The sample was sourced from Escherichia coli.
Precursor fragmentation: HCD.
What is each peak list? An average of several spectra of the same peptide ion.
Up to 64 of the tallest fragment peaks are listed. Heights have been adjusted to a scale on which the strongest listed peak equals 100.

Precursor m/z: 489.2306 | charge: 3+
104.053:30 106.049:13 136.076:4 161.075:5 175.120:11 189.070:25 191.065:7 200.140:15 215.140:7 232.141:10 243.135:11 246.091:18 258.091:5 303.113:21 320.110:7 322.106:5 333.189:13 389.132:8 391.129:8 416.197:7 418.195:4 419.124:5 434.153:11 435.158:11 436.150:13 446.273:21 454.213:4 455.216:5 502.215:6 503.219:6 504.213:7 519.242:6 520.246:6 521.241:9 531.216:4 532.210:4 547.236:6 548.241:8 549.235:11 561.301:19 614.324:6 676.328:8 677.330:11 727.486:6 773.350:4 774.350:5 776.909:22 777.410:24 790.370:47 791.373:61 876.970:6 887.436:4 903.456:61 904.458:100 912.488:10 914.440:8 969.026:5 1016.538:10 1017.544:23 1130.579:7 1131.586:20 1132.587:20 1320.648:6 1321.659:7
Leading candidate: MGM(+15.99)NIINDDITGR
Confidence: very likely
Other contenders: M(+15.99)GMNIINDDITGR [long shot]
The fragments leave the site open.
Elemental formula: C58H100N18O22S2; Source protein: Protein/nucleic acid deglycase 1 (hchA, P31658); Protein positions: 238-250; Stretches of unproven order: M1-G2, I6-D8
Peak annotations, assuming the first:
y1+ 175.120
y2+ 232.141
y3+ 333.189
y4+ 446.273
y5+ 561.301
y8+ 903.456
y9+ 1016.538
y10+ 1130.579
b2+ 189.070
a2+ 161.075
imm. M 104.053